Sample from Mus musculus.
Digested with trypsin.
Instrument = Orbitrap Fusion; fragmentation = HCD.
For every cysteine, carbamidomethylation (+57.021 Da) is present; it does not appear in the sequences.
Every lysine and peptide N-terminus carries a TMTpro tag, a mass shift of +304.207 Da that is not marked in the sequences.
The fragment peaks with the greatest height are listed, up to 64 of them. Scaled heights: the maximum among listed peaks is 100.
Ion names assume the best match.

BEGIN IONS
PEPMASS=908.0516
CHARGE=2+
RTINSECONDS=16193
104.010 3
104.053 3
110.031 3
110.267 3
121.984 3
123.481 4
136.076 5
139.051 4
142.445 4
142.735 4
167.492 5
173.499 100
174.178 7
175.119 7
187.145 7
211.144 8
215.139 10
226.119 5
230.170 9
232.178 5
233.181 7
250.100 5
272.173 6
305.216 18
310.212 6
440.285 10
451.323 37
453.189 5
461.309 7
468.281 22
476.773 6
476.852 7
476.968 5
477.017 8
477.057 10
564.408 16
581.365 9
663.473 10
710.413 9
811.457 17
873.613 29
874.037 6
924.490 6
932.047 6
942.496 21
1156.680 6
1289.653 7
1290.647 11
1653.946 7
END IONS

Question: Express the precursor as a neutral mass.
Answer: Evaluating 2 × (m/z − 1.00728) gives 1814.089 Da.

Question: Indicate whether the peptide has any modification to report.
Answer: Nope.

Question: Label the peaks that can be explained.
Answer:
ion	m/z
y_1+ +K	451.32
y_2+ +I	564.41
y_3+ +V	663.47
y_5+ +PL	873.61
b_1+ +Y	468.28
b_2+ +I	581.37
b_3+ +E	710.41
b_4+ +T	811.46
b_5+ +M	942.50
b_5-H2O+	924.49
a_1+	440.29
internal PLV	310.21
imm M	104.05
imm Y	136.08
whole tag	305.22

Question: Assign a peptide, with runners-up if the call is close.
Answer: YIETMPLVIK
Reliability: very strong, 99%

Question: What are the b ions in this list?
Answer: b1, b2, b3, b4 and b5.